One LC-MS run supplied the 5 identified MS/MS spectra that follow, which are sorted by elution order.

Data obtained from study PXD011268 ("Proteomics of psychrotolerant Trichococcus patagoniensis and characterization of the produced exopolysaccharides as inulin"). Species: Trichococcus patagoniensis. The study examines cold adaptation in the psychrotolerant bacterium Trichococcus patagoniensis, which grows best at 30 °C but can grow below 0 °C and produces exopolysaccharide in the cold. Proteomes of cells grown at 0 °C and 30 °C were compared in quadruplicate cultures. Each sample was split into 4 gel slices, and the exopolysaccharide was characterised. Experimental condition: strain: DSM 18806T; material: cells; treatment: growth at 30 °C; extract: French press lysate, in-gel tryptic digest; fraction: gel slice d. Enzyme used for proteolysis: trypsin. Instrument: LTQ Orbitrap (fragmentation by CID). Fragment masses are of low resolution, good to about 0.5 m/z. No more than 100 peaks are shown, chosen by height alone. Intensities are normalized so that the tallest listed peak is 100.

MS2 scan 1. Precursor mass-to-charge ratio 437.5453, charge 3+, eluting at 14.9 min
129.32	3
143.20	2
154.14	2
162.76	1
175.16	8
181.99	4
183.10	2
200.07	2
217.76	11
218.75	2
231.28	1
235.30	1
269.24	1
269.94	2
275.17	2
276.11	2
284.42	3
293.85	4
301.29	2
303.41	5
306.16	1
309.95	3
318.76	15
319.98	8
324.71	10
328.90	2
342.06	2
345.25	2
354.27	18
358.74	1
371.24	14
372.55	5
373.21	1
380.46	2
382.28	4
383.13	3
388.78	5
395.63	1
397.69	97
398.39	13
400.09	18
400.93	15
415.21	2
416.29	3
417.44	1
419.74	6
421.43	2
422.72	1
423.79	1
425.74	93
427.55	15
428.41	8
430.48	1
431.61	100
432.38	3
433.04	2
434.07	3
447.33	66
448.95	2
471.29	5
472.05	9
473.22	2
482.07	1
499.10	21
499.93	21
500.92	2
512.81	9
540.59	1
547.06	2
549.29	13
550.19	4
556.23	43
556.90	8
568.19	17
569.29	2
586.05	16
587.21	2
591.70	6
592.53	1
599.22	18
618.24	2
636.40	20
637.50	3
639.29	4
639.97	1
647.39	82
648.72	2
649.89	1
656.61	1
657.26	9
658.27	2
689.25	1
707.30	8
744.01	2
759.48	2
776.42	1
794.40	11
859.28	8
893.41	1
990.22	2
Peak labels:
175.16  y1
217.76  y3^2
549.29  y4
275.17  y4^2
636.40  y5
318.76  y5^2
707.30  y6
354.27  y6^2
794.40  y7
397.69  y7^2
447.33  y8^2
512.81  y9^2
556.23  y10^2
371.24  y10^3
200.07  b2
416.29  y3-18
400.09  b4-18
657.26  b7-18
431.61  precursor-18^3
550.19  y4 iso1
637.50  y5 iso1
658.27  b7-18 iso1
Leading candidate: QASMVSASDMKR (secure)
Precursor mass error: +1.7 ppm
Share of listed intensity explained: 49%
From protein: Large ribosomal subunit protein bL35 (rpmI, A0A2T5IR04)
Protein positions: 46-57
Species: Trichococcus patagoniensis
Order not shown by the fragments: Q1-A2, M10-K11

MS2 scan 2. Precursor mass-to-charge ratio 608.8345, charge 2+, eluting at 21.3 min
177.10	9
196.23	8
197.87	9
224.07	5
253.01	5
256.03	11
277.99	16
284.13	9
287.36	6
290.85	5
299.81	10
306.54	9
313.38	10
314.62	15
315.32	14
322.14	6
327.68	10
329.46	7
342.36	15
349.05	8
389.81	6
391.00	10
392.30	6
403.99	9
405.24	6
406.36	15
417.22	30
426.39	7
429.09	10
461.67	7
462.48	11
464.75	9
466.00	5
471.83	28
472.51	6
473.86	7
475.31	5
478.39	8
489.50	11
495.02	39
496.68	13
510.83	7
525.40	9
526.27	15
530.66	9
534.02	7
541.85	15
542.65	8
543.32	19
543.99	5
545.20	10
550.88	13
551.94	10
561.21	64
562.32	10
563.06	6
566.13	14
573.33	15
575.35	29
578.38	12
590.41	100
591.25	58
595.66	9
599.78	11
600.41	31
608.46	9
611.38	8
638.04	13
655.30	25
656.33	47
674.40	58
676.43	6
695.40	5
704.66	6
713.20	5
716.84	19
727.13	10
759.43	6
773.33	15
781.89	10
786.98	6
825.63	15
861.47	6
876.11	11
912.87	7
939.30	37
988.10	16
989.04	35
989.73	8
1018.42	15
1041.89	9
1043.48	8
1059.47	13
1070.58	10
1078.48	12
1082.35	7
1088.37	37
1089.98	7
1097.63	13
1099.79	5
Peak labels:
277.99  y2
561.21  y5
674.40  y6
773.33  y7
495.02  y9^2
1088.37  y10
543.32  b5
656.33  b6
713.20  b7
939.30  b9
1070.58  b10
526.27  b5-17
695.40  b7-18
599.78  precursor-18^2
562.32  y5 iso1
Leading candidate: KVDTVLGPEMK (secure)
Precursor mass error: +0.9 ppm
Share of listed intensity explained: 27%
Order not shown by the fragments: D3-T4, P8-E9

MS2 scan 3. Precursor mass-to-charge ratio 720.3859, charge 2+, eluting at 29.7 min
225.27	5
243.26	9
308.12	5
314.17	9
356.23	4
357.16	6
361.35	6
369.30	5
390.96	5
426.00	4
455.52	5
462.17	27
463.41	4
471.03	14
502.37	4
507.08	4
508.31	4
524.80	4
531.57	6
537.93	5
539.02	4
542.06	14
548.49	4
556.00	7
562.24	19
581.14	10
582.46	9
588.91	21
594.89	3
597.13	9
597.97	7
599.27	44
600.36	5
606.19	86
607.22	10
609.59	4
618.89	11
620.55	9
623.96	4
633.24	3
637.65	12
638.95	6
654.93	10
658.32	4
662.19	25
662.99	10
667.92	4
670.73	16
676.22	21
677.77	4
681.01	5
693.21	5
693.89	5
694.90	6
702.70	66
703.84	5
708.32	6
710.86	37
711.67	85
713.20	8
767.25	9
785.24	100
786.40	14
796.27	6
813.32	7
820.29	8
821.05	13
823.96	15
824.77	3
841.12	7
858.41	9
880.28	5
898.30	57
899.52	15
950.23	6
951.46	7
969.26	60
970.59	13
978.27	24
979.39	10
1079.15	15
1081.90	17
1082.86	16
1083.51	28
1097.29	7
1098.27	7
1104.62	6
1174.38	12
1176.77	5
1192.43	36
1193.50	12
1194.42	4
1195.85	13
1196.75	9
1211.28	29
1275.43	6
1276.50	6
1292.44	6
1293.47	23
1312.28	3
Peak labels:
462.17  y4
599.27  y5
785.24  y6
898.30  y7
969.26  y8
606.19  y10^2
670.73  y11^2
471.03  b4
542.06  b5
978.27  b8
1192.43  b10
1293.47  b11
581.14  y5-18
767.25  y6-18
880.28  y7-18
951.46  y8-18
1174.38  b10-18
1275.43  b11-18
597.13  y10-18^2 or b10^2
711.67  precursor-18^2
600.36  y5 iso1
786.40  y6 iso1
979.39  b8 iso1
Leading candidate: VENQALWHTLTK (secure)
Precursor mass error: +0.3 ppm
Share of listed intensity explained: 48%
From protein: Putative membrane-anchored protein (C8U37_1138, A0A2T5III2)
Protein positions: 12-23
Species: Trichococcus patagoniensis
Order not shown by the fragments: N3-Q4, T9-L10

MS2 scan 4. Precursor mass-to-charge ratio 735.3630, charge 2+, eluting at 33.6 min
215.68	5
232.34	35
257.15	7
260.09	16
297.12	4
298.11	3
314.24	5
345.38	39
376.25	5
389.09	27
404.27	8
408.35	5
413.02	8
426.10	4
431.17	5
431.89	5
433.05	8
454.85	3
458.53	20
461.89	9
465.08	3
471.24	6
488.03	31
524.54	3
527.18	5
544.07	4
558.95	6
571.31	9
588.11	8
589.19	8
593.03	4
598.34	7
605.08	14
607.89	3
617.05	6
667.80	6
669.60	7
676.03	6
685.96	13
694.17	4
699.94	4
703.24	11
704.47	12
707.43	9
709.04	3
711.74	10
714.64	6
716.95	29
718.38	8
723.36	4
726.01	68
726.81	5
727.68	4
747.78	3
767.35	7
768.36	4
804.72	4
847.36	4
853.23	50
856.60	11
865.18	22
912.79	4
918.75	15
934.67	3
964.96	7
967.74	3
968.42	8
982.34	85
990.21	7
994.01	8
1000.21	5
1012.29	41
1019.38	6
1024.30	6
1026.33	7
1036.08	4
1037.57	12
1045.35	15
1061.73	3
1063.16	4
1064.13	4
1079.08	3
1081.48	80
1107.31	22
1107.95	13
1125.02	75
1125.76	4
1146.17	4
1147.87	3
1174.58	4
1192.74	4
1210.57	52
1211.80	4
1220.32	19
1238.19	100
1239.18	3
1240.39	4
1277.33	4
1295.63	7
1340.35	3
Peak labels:
345.38  y3
605.08  y5
853.23  y7
982.34  y8
1081.48  y9
1210.57  y10
685.96  y11^2
260.09  b2
389.09  b3
488.03  b4
617.05  b5
865.18  b7
1012.29  b8
1238.19  b10
1295.63  b11
847.36  b7-18
1107.31  b9-18
1220.32  b10-18
589.19  a5
232.34  y2 or a2
726.01  precursor-18^2
1239.18  b10 iso1
Leading candidate: VC[+57.0215]EVEM[+15.9949]TFIIGR (secure)
Precursor mass error: +4.1 ppm
Share of listed intensity explained: 57%
From protein: 3-hydroxyacyl-[acyl-carrier-protein] dehydratase FabZ (fabZ, A0A2T5IKF2)
Protein positions: 132-143
Species: Trichococcus patagoniensis
Order not shown by the fragments: M6-T7

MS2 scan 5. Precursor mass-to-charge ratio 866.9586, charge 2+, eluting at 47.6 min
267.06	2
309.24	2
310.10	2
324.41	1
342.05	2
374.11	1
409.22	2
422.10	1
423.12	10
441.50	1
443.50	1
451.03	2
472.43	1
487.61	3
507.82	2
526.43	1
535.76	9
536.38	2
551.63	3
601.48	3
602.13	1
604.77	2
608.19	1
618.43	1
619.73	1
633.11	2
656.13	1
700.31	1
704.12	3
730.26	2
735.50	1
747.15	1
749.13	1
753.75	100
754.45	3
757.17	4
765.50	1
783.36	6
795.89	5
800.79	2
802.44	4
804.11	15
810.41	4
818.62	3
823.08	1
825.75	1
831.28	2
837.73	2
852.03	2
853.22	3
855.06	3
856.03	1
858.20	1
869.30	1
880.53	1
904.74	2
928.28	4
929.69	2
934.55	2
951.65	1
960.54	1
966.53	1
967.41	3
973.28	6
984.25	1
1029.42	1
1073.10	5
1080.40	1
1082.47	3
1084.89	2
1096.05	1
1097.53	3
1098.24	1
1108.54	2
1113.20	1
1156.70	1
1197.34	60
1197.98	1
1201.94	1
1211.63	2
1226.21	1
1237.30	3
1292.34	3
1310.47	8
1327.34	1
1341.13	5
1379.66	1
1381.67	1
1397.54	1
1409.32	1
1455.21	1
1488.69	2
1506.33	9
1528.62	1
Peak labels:
1197.34  y10
1310.47  y11
753.75  y13^2
810.41  y14^2
423.12  b4
Leading candidate: ILPVIPAEEAMQYMK (secure)
Precursor mass error: +5.0 ppm
Share of listed intensity explained: 49%
From protein: Pyruvate-ferredoxin/flavodoxin oxidoreductase (C8U37_108128, A0A2T5IL92)
Protein positions: 570-584
Species: Trichococcus patagoniensis
Order not shown by the fragments: P3-V4, P6-K15